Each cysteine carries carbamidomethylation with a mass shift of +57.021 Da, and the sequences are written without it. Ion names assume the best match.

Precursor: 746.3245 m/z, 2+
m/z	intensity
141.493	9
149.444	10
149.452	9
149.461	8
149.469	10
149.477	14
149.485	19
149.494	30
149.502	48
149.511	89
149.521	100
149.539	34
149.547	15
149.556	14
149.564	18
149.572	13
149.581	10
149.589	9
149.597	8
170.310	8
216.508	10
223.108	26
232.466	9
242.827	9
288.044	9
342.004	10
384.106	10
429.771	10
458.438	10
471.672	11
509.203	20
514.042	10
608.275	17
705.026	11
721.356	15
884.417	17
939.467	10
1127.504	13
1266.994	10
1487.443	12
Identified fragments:
a2 223.108
y4 509.203
y5 608.275
y6 721.356
y7 884.417
y9 1127.504
Top candidate: SYNNEYIVSCDK
How sure: 90%
Next best: none
Modified residues: only the fixed ones; Formula: C63H94N16O24S; Monoisotopic mass: 1490.6348 Da; Bonds covered: 5 of 11; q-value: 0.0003; Order taken from the database: S1-N3, N4-E5, S9-K12

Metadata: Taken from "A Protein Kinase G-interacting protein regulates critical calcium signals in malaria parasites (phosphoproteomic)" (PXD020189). Species of origin: Plasmodium berghei ANKA. The sample: strain: ANKA. Proteins were cut into peptides with trypsin. Instrument for these spectra: Orbitrap Fusion Lumos.